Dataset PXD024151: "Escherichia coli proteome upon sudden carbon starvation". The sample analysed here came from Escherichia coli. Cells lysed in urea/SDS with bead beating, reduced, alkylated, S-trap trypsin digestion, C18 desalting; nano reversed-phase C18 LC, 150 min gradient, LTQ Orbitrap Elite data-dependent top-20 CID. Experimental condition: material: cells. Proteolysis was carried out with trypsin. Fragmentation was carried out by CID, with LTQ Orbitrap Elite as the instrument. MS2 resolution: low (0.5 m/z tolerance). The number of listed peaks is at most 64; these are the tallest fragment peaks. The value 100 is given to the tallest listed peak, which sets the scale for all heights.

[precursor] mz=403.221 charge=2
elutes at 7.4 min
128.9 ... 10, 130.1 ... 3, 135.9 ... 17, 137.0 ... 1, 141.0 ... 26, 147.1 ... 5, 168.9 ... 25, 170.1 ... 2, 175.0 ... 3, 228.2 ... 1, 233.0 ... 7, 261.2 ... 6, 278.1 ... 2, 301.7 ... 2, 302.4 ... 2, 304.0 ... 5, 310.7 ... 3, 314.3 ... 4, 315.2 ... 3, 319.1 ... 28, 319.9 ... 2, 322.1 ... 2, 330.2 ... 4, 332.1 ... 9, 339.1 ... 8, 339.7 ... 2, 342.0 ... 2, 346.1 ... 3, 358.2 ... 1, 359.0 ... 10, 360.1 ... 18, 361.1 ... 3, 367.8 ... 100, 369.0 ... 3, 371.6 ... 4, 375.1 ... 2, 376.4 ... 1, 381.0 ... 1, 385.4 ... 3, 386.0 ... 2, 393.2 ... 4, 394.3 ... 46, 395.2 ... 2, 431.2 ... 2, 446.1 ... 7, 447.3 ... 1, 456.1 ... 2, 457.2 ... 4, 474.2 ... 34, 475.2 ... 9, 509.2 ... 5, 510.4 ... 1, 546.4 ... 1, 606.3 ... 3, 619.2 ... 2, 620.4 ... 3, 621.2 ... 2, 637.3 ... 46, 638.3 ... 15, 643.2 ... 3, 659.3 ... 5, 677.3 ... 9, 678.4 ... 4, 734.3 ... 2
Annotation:
147.1,y1 +K
360.1,y3 +GR
474.2,y4 +N
637.3,y5 +Y
319.1,y5(2+)
734.3,y6 +P
367.8,y6(2+)
168.9,b2 +AP
332.1,b3 +Y
446.1,b4 +N
659.3,b6 +GR
457.2,y4-17
141.0,a2
394.3,precursor-18(2+)
135.9,Imm-Y
361.1,y3 iso1
447.3,b4 iso1
475.2,y4 iso1
638.3,y5 iso1
Rank 1: APYNGRK
How sure: 0.99
Mods: none; Formula: C35H56N12O10; Theoretical neutral mass: 804.4242 Da; Share of listed intensity explained: 73%; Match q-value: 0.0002; Source protein: Enolase (eno, P0A6Q1); Residues: 420-426; Organism: Escherichia coli; Precursor neutral mass: 804.427 Da